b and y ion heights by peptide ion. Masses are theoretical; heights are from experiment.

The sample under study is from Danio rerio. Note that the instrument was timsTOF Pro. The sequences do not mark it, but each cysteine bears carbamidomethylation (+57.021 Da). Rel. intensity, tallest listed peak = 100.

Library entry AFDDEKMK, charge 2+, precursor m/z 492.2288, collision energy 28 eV
219.1128	9 b2;
278.1533	31 y2;
334.1397	14 b3;
406.2483	22 y3;
449.1667	4 b4;
535.2908	18 y4;
578.2093	5 b5;
650.3178	18 y5;
706.3043	8 b6;
765.3447	100 y6;
912.4131	5 y7

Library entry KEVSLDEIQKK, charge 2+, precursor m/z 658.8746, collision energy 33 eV
258.1448	27 b2;
275.2078	54 y2;
357.2133	58 b3;
403.2664	77 y3;
444.2453	70 b4;
516.3504	57 y4;
557.3293	40 b5;
645.3930	11 y5;
672.3563	27 b6;
760.4199	100 y6;
801.3989	27 b7;
873.5040	10 y7;
914.4829	76 b8;
960.5360	55 y8;
1042.5415	31 b9;
1059.6045	59 y9;
1170.6365	36 b10;
1188.6471	56 y10

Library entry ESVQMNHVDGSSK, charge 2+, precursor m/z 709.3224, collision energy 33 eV
217.0819	40 b2;
316.1503	15 b3;
378.1983	100 y4;
444.2089	57 b4;
493.2253	10 y5;
575.2494	28 b5;
592.2937	12 y6;
729.3526	56 y7;
826.3512	14 b7;
843.3955	29 y8;
974.4360	37 y9;
1040.4465	30 b9;
1102.4946	57 y10

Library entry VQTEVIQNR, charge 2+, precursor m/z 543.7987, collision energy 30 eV
329.1819	14 b3;
417.2205	64 y3;
458.2245	42 b4;
530.3045	79 y4;
629.3729	85 y5;
758.4155	54 y6;
859.4632	100 y7;
987.5218	54 y8

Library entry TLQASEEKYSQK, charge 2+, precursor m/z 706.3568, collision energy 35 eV
343.1976	49 b3;
362.2034	100 y3;
414.2347	85 b4;
525.2667	24 y4;
653.3617	24 y5;
782.4043	41 y6;
911.4469	26 y7;
998.4789	10 y8;
1069.5160	31 y9;
1197.5746	12 y10

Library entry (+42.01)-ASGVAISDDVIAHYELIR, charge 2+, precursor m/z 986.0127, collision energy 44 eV
258.1085	24 b3;
288.2030	12 y2;
357.1768	100 b4;
401.2871	8 y3;
428.2140	90 b5;
530.3297	28 y4;
541.2980	35 b6;
628.3301	26 b7;
693.3930	51 y5;
743.3570	5 b8;
830.4519	22 y6;
858.3840	2 b9;
901.4890	24 y7;
957.4524	2 b10;
1014.5731	21 y8;
1070.5364	8 b11;
1113.6415	4 y9;
1141.5735	7 b12;
1228.6685	14 y10;
1278.6324	6 b13;
1343.6954	2 y11;
1430.7274	15 y12;
1543.8115	5 y13

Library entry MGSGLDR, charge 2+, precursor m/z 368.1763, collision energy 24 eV
276.1013	6 b3;
290.1459	9 y2;
403.2299	14 y3;
460.2514	43 y4;
547.2834	46 y5;
604.3049	100 y6

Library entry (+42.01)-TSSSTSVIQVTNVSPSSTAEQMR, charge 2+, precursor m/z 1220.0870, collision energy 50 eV
306.1594	78 y2;
318.1296	48 b3;
405.1616	74 b4;
434.2180	55 y3;
506.2093	100 b5;
563.2606	60 y4;
593.2413	52 b6;
634.2977	60 y5;
692.3098	62 b7;
735.3454	27 y6;
805.3938	36 b8;
822.3774	39 y7;
909.4095	13 y8;
933.4524	38 b9;
1006.4622	61 y9;
1032.5208	55 b10;
1093.4943	30 y10;
1133.5685	12 b11;
1192.5626	26 y11;
1247.6113	16 b12;
1306.6056	29 y12;
1346.6798	47 b13;
1407.6533	12 y13;
1617.7966	23 b16